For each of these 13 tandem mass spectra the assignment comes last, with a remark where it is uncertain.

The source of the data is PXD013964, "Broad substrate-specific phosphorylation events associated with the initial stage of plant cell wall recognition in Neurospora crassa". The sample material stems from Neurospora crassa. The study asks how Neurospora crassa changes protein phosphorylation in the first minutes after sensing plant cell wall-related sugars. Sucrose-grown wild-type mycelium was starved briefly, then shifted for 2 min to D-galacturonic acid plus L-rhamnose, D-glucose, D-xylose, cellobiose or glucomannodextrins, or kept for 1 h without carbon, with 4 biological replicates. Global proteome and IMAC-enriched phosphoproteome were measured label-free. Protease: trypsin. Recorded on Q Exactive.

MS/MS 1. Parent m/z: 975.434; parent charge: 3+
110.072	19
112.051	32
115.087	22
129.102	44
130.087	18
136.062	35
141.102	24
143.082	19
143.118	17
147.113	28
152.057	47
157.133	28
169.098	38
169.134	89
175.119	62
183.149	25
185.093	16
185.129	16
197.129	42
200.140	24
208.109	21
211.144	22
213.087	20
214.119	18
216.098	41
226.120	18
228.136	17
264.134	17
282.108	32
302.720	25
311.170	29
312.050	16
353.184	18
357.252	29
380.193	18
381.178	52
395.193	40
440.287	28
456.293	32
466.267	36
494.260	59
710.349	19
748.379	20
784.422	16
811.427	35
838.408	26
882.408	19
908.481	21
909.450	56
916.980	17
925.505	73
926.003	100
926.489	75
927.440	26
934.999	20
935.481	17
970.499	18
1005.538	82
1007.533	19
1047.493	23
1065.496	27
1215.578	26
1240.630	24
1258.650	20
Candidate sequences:
1. ALGTTHEQASS[+79.9663]PAPVNNTWNTET[+79.9663]PIK, probability 0.60
2. ALGTTHEQAS[+79.9663]SPAPVNNTWNTET[+79.9663]PIK, probability 0.25
Peak assignments, taking the likeliest candidate: 110.07: Imm-H, 129.10: y1-H2O+, 130.09: y1-NH3+, 147.11: y1+, 157.13: a2+, 185.13: b2+, 357.25: y3+, 440.29: y4-H3PO4+, 710.35: b7+, 748.38: y13-H3PO4++, 784.42: y7-H3PO4+, 838.41: b8+, 882.41: y7+, 909.45: b9+, 970.50: y8-H3PO4+, 1065.50: b11-H3PO4+

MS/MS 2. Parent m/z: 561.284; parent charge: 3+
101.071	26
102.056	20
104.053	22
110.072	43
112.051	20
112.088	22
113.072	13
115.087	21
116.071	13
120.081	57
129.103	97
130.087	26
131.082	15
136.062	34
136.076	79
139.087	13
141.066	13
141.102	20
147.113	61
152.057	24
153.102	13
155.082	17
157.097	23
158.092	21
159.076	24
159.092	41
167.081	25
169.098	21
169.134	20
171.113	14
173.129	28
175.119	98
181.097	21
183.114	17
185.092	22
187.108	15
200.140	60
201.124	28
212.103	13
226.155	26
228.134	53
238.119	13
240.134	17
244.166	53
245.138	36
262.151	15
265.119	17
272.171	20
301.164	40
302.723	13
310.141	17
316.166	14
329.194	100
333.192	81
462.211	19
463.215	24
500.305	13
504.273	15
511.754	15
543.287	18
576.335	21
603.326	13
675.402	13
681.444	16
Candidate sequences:
1. ASVTSIQM[+15.9949]S[+79.9663]PALRPK, probability 0.60
2. ASVTS[+79.9663]IQM[+15.9949]SPALRPK, probability 0.10
3. ASVT[+79.9663]SIQM[+15.9949]SPALRPK, probability 0.10
4. AS[+79.9663]VTSIQM[+15.9949]SPALRPK, probability 0.05
Peak assignments, taking the likeliest candidate: 101.07: Imm-Q, 104.05: Imm-M, 112.09: Imm-R-NH3, 129.10: y1-H2O+, 130.09: y1-NH3+, 131.08: a2+, 141.07: b2-H2O+, 147.11: y1+, 159.08: b2+, 226.16: y2-H2O+, 240.13: b3-H2O+, 244.17: y2+, 681.44: y6+

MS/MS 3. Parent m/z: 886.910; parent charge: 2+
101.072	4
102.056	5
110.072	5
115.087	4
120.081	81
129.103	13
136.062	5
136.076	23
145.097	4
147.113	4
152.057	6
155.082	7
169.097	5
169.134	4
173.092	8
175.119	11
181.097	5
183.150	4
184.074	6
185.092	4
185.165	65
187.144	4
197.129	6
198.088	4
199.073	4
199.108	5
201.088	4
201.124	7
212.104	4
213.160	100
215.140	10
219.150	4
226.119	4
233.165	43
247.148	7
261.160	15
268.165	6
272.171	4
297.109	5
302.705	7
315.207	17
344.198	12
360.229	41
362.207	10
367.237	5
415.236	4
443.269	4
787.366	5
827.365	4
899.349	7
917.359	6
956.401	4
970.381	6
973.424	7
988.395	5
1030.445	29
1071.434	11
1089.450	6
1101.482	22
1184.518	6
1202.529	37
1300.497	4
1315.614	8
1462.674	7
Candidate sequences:
1. LVFITAGGEREGS[+79.9663]EDI, probability 0.90
Peak assignments: 102.06: Imm-E, 120.08: Imm-F, 145.10: TA-CO internal, 155.08: TA-H2O internal, 173.09: TA internal, 185.17: a2+, 187.14: IT-CO internal, 197.13: IT-H2O internal, 213.16: b2+, 215.14: IT internal, 233.17: FI-CO internal, 261.16: FI internal, 344.20: FIT-H2O internal, 360.23: b3+, 362.21: FIT internal, 787.37: y7-H3PO4+, 973.42: y9-H3PO4+, 1030.45: y10-H3PO4+, 1101.48: y11-H3PO4+, 1202.53: y12-H3PO4+, 1300.50: y12+, 1315.61: y13-H3PO4+, 1462.67: y14-H3PO4+

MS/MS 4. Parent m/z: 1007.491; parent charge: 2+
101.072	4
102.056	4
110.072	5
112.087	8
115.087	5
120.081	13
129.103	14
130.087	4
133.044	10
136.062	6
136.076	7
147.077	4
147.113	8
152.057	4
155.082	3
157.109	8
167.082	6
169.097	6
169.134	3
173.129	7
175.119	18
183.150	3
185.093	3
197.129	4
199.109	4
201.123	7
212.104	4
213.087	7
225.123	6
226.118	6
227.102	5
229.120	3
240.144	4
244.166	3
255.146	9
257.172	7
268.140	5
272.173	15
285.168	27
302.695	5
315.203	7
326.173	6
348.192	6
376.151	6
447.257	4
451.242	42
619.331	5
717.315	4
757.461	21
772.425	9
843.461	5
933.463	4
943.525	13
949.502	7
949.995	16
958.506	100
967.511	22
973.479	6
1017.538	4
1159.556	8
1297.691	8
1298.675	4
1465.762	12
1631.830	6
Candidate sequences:
1. RQPS[+79.9663]PAPAADADTSIAIPR, probability 0.90
Peak assignments: 101.07: Imm-Q, 112.09: Imm-R-NH3, 157.11: y1-H2O+, 169.10: PA internal, 173.13: SI-CO internal, 175.12: y1+, 201.12: SI internal, 226.12: QP internal, 255.15: y2-NH3+, 257.17: a2+, 268.14: b2-NH3+, 272.17: y2+, 285.17: b2+, 451.24: b4-H3PO4+, 619.33: b6-H3PO4+, 717.32: b6+, 757.46: y7+, 943.53: y9+, 958.51: precursor-H3PO4++, 973.48: b10-H3PO4+, 1159.56: b12-H3PO4+, 1297.69: y13+, 1465.76: y15+, 1631.83: y17-H3PO4+

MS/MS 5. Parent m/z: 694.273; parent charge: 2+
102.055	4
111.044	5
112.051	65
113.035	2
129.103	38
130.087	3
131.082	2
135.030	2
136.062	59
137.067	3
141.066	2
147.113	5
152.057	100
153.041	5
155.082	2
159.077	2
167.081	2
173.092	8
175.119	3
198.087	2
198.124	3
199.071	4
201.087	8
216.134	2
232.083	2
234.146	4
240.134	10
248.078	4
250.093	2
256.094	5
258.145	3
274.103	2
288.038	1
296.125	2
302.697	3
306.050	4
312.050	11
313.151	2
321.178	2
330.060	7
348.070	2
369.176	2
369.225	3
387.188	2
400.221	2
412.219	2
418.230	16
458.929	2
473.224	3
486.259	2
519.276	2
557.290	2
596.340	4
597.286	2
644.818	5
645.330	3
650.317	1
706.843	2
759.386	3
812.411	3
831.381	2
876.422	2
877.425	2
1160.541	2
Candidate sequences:
1. ASDAS[+79.9663]PEM[+15.9949]EQVK, probability 0.90
Peak assignments: 102.06: Imm-E, 129.10: y1-H2O+, 130.09: y1-NH3+, 131.08: a2+, 141.07: b2-H2O+, 147.11: y1+, 159.08: b2+, 256.09: b3-H2O+, 274.10: b3+, 473.22: y8-H3PO4++, 486.26: y4-NH3+, 650.32: y5+, 812.41: y7-CH4SO+, 876.42: y7+

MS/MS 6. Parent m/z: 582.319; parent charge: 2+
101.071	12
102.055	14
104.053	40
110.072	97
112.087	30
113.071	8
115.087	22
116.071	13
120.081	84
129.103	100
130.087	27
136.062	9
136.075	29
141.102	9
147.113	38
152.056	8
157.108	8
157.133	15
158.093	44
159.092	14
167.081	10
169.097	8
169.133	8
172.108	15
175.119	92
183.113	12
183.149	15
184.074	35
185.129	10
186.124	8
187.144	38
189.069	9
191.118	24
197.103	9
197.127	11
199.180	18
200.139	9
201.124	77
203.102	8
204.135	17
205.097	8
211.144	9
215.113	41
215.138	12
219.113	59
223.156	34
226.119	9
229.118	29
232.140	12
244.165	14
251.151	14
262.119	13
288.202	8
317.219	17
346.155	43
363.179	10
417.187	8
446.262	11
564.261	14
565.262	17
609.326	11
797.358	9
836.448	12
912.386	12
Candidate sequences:
1. DLVNLYEGLK, probability 0.98
Peak assignments: 102.06: Imm-E, 129.10: y1-H2O+, 130.09: y1-NH3+, 136.08: Imm-Y, 147.11: y1+, 201.12: a2+, 229.12: b2+, 317.22: y3+, 446.26: y4+, 609.33: y5+, 836.45: y7+

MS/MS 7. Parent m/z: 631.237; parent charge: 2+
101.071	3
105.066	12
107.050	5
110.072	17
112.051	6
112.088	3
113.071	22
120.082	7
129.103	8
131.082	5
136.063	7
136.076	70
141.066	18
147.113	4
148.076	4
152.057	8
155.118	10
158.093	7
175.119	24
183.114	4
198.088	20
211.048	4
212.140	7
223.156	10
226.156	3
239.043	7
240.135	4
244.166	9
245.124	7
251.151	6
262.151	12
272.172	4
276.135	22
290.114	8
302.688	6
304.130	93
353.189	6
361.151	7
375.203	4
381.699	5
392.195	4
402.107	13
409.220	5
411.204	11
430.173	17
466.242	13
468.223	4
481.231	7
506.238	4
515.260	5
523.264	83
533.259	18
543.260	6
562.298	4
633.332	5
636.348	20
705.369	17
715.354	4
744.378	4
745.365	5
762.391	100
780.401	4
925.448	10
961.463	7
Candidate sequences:
1. S[+79.9663]AYGS[+79.9663]IGGFSR, probability 0.99
Peak assignments: 112.09: Imm-R-NH3, 120.08: Imm-F, 136.08: Imm-Y, 141.07: b2-H3PO4+, 158.09: y1-NH3+, 175.12: y1+, 211.05: a2+, 239.04: b2+, 245.12: y2-NH3+, 262.15: y2+, 304.13: b3-H3PO4+, 353.19: y7-H3PO4++, 361.15: b4-H3PO4+, 375.20: IGGF internal, 381.70: y8-H3PO4++, 392.20: y3-NH3+, 402.11: b3+, 409.22: y3+, 466.24: y4+, 506.24: y5-NH3+, 523.26: y5+, 636.35: y6+, 705.37: y7-H3PO4+, 762.39: y8-H3PO4+, 925.45: y9-H3PO4+

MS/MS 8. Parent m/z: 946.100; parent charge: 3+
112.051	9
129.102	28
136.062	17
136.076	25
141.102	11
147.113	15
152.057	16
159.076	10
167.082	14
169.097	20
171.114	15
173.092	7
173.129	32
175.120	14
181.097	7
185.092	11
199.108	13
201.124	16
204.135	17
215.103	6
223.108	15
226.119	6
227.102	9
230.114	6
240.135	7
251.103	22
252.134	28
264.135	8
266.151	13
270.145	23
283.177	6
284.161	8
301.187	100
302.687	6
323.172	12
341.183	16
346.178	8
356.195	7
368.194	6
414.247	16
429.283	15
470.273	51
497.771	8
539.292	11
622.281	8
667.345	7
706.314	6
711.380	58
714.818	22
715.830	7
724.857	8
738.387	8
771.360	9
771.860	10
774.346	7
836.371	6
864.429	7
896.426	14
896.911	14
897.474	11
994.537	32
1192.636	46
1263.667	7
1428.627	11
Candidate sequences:
1. AGTGDS[+79.9663]KVTT[+79.9663]PEPATAPTPSVPAEAPAR, probability 0.35
2. AGTGDSKVT[+79.9663]T[+79.9663]PEPATAPTPSVPAEAPAR, probability 0.25
3. AGTGDS[+79.9663]KVT[+79.9663]TPEPATAPTPSVPAEAPAR, probability 0.10
4. AGTGDSKVTT[+79.9663]PEPAT[+79.9663]APTPSVPAEAPAR, probability 0.10
Peak assignments, taking the likeliest candidate: 175.12: y1+, 230.11: b3+, 240.14: APA internal, 252.13: PAT-H2O internal, 266.15: PSV-H2O internal, 270.15: PAT internal, 284.16: PSV internal, 341.18: PATA internal, 356.20: y7++, 414.25: y4+, 497.77: y10++, 539.29: y11-H2O++, 711.38: y7+, 897.47: y9+, 994.54: y10+, 1192.64: y12+, 1263.67: y13+

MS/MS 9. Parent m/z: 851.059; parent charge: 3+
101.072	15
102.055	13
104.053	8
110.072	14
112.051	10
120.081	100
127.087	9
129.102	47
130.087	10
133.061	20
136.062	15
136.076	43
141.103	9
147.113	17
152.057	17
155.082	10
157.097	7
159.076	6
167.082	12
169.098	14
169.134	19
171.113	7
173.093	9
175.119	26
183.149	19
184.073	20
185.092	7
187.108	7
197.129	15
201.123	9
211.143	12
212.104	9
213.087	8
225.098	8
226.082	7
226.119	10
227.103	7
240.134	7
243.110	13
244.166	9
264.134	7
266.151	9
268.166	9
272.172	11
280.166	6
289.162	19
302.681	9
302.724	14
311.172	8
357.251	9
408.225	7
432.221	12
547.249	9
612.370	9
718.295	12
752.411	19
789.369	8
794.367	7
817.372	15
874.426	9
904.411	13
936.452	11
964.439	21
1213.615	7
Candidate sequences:
1. MMSRPDVFPPSPESAET[+79.9663]PASPLK, probability 0.50
2. MMSRPDVFPPS[+79.9663]PESAETPASPLK, probability 0.25
3. MMSRPDVFPPSPES[+79.9663]AETPASPLK, probability 0.10
Peak assignments, taking the likeliest candidate: 102.06: Imm-E, 104.05: Imm-M, 120.08: Imm-F, 129.10: y1-H2O+, 130.09: y1-NH3+, 147.11: y1+, 357.25: y3+, 612.37: y6+, 718.30: b6+, 794.37: y15++, 817.37: b7+, 904.41: y8-H2O+, 964.44: b8+

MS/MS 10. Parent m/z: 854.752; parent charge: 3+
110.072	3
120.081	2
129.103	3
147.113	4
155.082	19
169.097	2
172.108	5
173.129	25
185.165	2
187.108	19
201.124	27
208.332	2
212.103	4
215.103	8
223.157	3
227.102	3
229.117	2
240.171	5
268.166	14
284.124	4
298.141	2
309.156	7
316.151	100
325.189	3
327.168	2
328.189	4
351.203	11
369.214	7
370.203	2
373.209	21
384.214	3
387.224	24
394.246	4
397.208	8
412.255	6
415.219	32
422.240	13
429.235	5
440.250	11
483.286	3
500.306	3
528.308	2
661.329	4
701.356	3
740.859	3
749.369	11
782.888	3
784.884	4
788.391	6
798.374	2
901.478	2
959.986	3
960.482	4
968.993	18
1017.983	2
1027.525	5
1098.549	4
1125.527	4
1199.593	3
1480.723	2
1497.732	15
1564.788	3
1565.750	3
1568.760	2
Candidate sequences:
1. SLDVIPGLTAPNSTAGS[+79.9663]ISGRDPEK, probability 0.90
Peak assignments: 129.10: y1-H2O+, 147.11: y1+, 155.08: PG internal, 169.10: AP internal, 173.13: a2+, 187.11: y3++, 201.12: b2+, 212.10: PN internal, 215.10: DV internal, 227.10: PE internal, 229.12: LD internal, 268.17: IPG internal, 298.14: b3-H2O+, 316.15: b3+, 328.19: LDV internal, 369.21: PGLT internal, 373.21: y3+, 387.22: a4+, 397.21: b4-H2O+, 415.22: b4+, 440.25: PGLTA internal, 500.31: a5+, 528.31: b5+, 701.36: y6+, 749.37: y15-H3PO4++, 784.88: y16-H3PO4++, 788.39: y7+, 901.48: y8+, 968.99: y20-H3PO4++, 1017.98: y20++, 1027.53: y10-H3PO4+, 1098.55: y11-H3PO4+, 1199.59: y12-H3PO4+, 1497.73: y15-H3PO4+, 1568.76: y16-H3PO4+

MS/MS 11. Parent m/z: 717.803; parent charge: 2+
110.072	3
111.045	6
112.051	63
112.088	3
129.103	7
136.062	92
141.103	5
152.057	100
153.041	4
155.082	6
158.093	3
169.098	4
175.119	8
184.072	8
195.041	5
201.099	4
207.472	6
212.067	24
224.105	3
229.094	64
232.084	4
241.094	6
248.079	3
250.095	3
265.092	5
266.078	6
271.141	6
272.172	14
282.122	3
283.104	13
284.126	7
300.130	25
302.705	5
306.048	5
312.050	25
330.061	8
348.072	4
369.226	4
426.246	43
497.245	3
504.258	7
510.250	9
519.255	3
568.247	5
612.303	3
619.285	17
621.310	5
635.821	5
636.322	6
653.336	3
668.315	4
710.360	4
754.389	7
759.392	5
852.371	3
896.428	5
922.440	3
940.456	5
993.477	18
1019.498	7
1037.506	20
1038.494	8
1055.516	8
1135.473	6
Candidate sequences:
1. NNAPGEGTTS[+79.9663]PGPR, probability 0.70
2. NNAPGEGT[+79.9663]TSPGPR, probability 0.20
3. NNAPGEGTT[+79.9663]SPGPR, probability 0.10
Peak assignments, taking the likeliest candidate: 112.09: Imm-R-NH3, 158.09: y1-NH3+, 175.12: y1+, 201.10: a2+, 212.07: b2-NH3+, 229.09: b2+, 272.17: y2+, 282.12: b3-H2O+, 283.10: b3-NH3+, 284.13: PGE internal, 300.13: b3+, 426.25: y4+, 519.26: y11-H3PO4++, 568.25: y11++, 754.39: y8-H3PO4+, 852.37: y8+, 940.46: y10-H3PO4+, 1037.51: y11-H3PO4+, 1135.47: y11+

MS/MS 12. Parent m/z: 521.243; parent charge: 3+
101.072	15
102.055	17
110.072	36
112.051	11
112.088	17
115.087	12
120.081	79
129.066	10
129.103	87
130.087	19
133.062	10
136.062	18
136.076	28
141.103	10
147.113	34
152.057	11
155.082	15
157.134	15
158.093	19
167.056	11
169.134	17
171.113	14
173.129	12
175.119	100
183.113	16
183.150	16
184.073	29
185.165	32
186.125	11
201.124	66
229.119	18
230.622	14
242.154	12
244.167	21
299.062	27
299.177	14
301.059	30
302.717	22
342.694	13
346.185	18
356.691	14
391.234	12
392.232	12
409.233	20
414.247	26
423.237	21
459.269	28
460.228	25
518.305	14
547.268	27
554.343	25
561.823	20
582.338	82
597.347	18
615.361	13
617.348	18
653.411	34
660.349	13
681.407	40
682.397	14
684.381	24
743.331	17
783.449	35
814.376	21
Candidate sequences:
1. KMSTSSS[+79.9663]ILSPMGR, probability 0.35
2. KMSTSS[+79.9663]SILSPMGR, probability 0.20
3. KMSTS[+79.9663]SSILSPMGR, probability 0.15
4. KMS[+79.9663]TSSSILSPMGR, probability 0.10
Peak assignments, taking the likeliest candidate: 112.09: Imm-R-NH3, 158.09: y1-NH3+, 175.12: y1+, 230.62: y4++, 460.23: y4+, 547.27: y5+, 660.35: y6+

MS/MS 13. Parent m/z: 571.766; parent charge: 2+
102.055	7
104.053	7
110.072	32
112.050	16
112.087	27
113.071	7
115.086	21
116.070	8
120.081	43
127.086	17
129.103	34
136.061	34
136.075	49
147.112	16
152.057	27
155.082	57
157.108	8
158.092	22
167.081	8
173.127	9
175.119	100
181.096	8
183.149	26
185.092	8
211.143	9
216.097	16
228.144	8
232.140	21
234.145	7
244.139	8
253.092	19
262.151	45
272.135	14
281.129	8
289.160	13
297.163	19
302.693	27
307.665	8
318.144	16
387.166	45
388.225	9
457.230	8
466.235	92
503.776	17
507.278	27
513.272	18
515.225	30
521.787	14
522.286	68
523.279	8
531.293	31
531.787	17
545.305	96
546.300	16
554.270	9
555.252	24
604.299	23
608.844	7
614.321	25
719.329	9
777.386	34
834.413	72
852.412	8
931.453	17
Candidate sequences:
1. IPGYS[+79.9663]PATTR, probability 0.95
Peak assignments: 112.09: Imm-R-NH3, 136.08: Imm-Y, 157.11: y1-H2O+, 158.09: y1-NH3+, 175.12: y1+, 183.15: a2+, 211.14: b2+, 307.67: y6-H3PO4++, 318.14: PGY internal, 466.24: y9-H3PO4++, 515.23: y9++, 545.31: y5+, 614.32: y6-H3PO4+, 777.39: y7-H3PO4+, 834.41: y8-H3PO4+, 931.45: y9-H3PO4+